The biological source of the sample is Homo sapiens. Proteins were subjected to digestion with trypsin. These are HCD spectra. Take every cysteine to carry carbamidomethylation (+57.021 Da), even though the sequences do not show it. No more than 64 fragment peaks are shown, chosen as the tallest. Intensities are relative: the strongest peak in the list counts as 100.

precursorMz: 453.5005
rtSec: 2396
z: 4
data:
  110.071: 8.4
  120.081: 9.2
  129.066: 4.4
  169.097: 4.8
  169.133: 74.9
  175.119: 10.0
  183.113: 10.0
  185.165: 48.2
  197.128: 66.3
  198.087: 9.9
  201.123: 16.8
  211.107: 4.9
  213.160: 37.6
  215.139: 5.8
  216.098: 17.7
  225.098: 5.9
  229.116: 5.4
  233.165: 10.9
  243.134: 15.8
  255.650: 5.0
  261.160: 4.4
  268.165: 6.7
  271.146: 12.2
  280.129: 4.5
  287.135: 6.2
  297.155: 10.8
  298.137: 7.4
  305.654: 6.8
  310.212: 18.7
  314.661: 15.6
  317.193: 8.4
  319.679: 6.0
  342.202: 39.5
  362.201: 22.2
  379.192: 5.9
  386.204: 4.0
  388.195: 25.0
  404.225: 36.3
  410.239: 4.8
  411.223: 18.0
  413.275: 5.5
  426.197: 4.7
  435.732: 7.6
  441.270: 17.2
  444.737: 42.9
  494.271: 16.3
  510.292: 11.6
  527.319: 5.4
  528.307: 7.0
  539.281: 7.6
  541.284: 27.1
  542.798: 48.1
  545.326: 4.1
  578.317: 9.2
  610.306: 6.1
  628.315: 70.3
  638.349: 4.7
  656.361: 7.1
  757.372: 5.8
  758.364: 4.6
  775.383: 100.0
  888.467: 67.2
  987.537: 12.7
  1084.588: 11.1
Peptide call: VLEVSQAPVIFSHSAAR
Match confidence: 99%
Other candidates: n/a
Formula: C81H131N23O24 | Intensity explained: 93% | Backbone bonds with an ion: 14 of 16 | Taxon: Homo sapiens | Residues whose order the peaks leave open: V1-L2
Marked peaks: 775.383 (y7); 169.133 (internal-PV-CO); 628.315 (y6); 888.467 (y8); 197.128 (internal-PV); 185.165 (a2); 542.798 (y10²⁺); 444.737 (y8²⁺); 342.202 (b3); 213.160 (b2); 404.225 (y4); 541.284 (y5); 388.195 (y7²⁺); 362.201 (y10³⁺); 310.212 (internal-PVI); 216.098 (internal-SQ); 441.270 (b4); 201.123 (internal-EV-CO); 494.271 (y9²⁺); 243.134 (internal-LE); 314.661 (y6²⁺); 987.537 (y9); 271.146 (y5²⁺); 510.292 (b5-H2O); 1084.588 (y10); 233.165 (internal-IF-CO); 297.155 (internal-QAP); 175.119 (y1); 198.087 (internal-SQ-H2O); 120.081 (imm F); 578.317 (y11²⁺); 317.193 (y3); 110.071 (imm H); 435.732 (y8-H2O²⁺); 656.361 (b6); 528.307 (b5); 305.654 (y6-H2O²⁺); 268.165 (internal-APV); 287.135 (internal-SQA); 610.306 (y6-H2O); 379.192 (y7-H2O²⁺); 225.098 (internal-SH); 757.372 (y7-H2O); 215.139 (internal-LE-CO); 413.275 (a4); 229.116 (internal-EV); 211.107 (internal-EV-H2O); 169.097 (internal-AP); 638.349 (b6-H2O); 758.364 (y7-NH3); 261.160 (internal-IF); 386.204 (internal-VSQA)